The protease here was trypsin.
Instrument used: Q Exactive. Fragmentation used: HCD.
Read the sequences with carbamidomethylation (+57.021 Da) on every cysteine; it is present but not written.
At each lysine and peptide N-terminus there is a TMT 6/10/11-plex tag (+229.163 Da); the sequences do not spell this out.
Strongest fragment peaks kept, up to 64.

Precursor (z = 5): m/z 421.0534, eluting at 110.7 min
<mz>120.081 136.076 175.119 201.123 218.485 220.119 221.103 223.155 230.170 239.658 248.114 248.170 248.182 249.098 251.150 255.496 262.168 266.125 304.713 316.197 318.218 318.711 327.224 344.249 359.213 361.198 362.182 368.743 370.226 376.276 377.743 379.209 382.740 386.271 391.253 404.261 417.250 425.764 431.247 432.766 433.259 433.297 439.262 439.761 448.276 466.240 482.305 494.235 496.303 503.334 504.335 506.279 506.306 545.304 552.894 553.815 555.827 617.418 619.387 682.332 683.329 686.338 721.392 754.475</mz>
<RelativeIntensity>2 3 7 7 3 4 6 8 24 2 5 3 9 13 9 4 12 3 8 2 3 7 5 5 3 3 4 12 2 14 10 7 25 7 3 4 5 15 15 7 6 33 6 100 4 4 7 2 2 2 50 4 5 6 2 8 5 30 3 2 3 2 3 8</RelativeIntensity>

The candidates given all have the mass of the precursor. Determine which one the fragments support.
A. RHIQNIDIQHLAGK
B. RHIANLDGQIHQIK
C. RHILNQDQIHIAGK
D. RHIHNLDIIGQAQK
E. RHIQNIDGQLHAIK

A, RHIQNIDIQHLAGK.

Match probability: 0.99
Labelled peaks:
223.155	int(HI-CO)
230.170	tag ion
251.150	int(HI)
255.496	b4+++
262.168	b2++
266.125	int(QH)
318.711	b3++
376.276	y1
377.743	y5++
379.209	int(HIQ)
382.740	b4++
386.271	b1
431.247	b5-NH3++
433.259	y6-NH3++
433.297	y2
439.761	b5++
494.235	int(DIQH)
496.303	b6++
504.335	y3
506.306	b2-NH3
545.304	b7-NH3++
553.815	b7++
555.827	y8++
617.418	y4
619.387	b3-NH3
754.475	y5